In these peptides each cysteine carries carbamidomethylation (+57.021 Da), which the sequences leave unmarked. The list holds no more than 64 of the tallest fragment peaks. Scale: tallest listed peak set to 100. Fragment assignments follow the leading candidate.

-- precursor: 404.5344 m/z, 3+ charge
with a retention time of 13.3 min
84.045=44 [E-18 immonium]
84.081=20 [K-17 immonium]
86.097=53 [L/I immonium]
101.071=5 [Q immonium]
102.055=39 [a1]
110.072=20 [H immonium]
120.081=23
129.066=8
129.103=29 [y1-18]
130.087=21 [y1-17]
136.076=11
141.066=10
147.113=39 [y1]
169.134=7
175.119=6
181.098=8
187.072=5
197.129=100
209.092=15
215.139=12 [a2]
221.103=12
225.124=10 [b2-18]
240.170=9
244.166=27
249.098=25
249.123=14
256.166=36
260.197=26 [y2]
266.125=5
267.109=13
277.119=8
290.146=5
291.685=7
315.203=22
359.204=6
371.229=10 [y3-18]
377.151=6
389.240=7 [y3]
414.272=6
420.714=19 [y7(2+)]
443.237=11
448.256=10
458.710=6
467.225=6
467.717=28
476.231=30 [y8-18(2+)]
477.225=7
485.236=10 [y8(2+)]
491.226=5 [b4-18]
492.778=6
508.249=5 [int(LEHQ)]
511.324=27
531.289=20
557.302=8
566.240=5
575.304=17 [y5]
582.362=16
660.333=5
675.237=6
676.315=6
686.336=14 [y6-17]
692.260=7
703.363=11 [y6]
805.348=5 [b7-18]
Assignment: ELEHQGEELK
ID confidence: very strong, 99%
Precursor error: -1.3 ppm | Explained intensity: 44% | Bond coverage: 7 of 9 | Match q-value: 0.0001 | Protein match: Laminin subunit alpha (NEZAVI_LOCUS2891, A0A9P0GY12) | Position in protein: 2468-2477 | Protein's organism: Nezara viridula | Precursor neutral mass: 1210.581 Da | Residues the ladder does not order: E1-L2, G6-E7

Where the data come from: The sample is from Nezara viridula. The sample: material: salivary glands; sex and stage: mature female; extract: soluble protein extract, trypsin digest. The sample was digested using trypsin. The instrument in this experiment was Q Exactive Plus.